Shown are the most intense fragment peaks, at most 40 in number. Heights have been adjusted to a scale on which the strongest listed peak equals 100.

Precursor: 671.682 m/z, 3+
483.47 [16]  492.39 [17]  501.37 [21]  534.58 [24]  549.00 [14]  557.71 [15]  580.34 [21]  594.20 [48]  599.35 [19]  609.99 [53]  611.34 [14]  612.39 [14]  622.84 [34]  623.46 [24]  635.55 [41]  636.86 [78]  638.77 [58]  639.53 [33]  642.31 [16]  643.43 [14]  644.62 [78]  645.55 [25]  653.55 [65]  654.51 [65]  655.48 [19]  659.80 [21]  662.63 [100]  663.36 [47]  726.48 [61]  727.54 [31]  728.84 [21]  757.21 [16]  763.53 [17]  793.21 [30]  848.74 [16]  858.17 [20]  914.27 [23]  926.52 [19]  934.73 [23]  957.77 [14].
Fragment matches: y4 (501.37), y6 (726.48), y8 2+ (492.39), y12 2+ (728.84), y13 2+ (793.21), y15 2+ (914.27), y15 3+ (609.99), y16 2+ (957.77), y16 3+ (638.77), b11 2+ (644.62), b13 2+ (757.21), y5-H2O (611.34), b10 2+ or b15 3+ (580.34), y6 13C (727.54)
Rank 1: VSLEKDTKEEKPQPQEK 90%
Source protein: Neurofilament medium polypeptide (Nefm, P08553)
Residues: 688-704
Residues whose order the peaks leave open: L3-E4, D6-E9, E10-K11, P12-Q13, P14-K17

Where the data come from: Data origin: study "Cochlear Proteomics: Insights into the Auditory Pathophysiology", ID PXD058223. Sample species: Mus musculus. Cochlear proteomes of adult mice with normal hearing and with noise-induced hearing loss (after 130 dB SPL white noise) were compared, with neonatal mice as a third group. The aim was to find proteins and pathways linked to hearing loss and regeneration. The sample: strain: BALB/c; material: cochlea. The digesting enzyme was trypsin. Fragmentation by CID; spectra measured on LTQ Orbitrap Velos. Expect fragment mass errors of up to 0.5 m/z.